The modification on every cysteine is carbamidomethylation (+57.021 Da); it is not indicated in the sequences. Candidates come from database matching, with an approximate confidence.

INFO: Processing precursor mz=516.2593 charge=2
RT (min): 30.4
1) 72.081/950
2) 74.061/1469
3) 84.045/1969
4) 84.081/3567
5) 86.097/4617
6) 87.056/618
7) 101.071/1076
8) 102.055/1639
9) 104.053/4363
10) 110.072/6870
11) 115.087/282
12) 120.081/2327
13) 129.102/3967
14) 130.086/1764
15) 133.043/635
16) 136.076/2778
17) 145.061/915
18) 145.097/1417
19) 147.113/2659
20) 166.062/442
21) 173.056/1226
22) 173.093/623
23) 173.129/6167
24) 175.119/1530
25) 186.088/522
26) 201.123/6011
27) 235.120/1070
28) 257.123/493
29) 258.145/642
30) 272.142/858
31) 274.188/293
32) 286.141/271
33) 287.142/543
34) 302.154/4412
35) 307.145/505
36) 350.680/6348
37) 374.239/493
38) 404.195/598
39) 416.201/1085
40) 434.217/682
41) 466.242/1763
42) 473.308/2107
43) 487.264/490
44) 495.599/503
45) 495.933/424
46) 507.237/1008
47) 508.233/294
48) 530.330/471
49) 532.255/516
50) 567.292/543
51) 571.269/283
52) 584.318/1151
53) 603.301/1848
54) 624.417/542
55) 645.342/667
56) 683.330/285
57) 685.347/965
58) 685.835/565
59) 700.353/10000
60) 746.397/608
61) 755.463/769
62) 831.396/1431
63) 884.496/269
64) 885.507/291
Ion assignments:
* 700.35 = y5
* 110.07 = imm. H
* 350.68 = y5^2
* 173.13 = a2
* 201.12 = b2
* 86.10 = imm. L/I
* 302.15 = y4^2
* 104.05 = imm. M
* 136.08 = imm. Y
* 84.05 = imm. Q-NH3
* 603.30 = y4
* 466.24 = y3
* 175.12 = y1
* 831.40 = y6
* 416.20 = y6^2
* 101.07 = imm. Q
* 235.12 = internal PH
* 683.33 = y5-NH3
Hits:
1. SLMPHYQR [98%]
Mods: none; Molecular formula: C45H70N14O12S; Precursor mass error: +2.1 ppm; Bond coverage: 5 of 7; Precursor neutral mass: 1030.504 Da; Order not fixed by the main ion series: S1-L2, Y6-Q7

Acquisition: The analysed material came from Homo sapiens. Recorded for this sample: strain: U2OS; treatment: hydroxyurea; time: 24 h; extract: His10-SUMO-2 conjugate purification (denaturing). Proteolysis: trypsin. The fragmentation method was HCD.